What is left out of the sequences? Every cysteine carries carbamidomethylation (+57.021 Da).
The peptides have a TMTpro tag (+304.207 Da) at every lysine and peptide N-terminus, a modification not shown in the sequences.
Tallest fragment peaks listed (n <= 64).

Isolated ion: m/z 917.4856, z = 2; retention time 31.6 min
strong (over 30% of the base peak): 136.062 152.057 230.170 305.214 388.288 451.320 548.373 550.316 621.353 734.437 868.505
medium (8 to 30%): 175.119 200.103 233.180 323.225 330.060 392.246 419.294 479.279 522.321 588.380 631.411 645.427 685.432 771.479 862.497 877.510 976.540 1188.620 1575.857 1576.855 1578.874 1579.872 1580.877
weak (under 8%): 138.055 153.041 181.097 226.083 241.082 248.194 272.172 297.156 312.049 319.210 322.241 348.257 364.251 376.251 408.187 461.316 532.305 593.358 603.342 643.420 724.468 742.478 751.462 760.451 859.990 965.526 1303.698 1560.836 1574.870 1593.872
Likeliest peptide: SSAAIQNET(+79.97)PK [confident, 99%]
Modifications: phosphorylation on T9 | Formula: C63[13C]14H131N16[15N]4O28P | Theoretical neutral mass: 1832.9530 Da | Explained intensity: 44% | Source protein: Protein FAM76B (Fam76b, Q80XP8) | Organism: Mus musculus | Measured neutral mass: 1832.957 Da
Fragment annotation: 305.21 whole tag | 364.25 a1 | 392.25 b1 | 451.32 y1 | 479.28 b2 | 522.32 a3 | 532.31 b3-H2O | 548.37 y2 | 550.32 b3 | 593.36 a4 | 603.34 b4-H2O | 621.35 b4 | 631.41 y3-H3PO4 | 734.44 b5 | 760.45 y4-H3PO4 | 862.50 b6 | 976.54 b7 | 1188.62 b9-H3PO4

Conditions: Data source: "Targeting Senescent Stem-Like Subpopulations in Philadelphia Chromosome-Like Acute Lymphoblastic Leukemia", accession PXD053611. Species of origin: Mus musculus. The sample: run type: fraction series; material: leukemia cells from xenograft; health: CRLF2-rearranged Ph-like B-cell acute lymphoblastic leukemia; treatment: ruxolitinib in vivo; extract: TiO2 phosphopeptide enrichment; mixed channels: ruxolitinib 0, 3, 7, 28, 56 days in two xenograft models; fraction: 10. The peptides result from digestion with trypsin. Fragmentation: HCD; instrument: Q Exactive HF.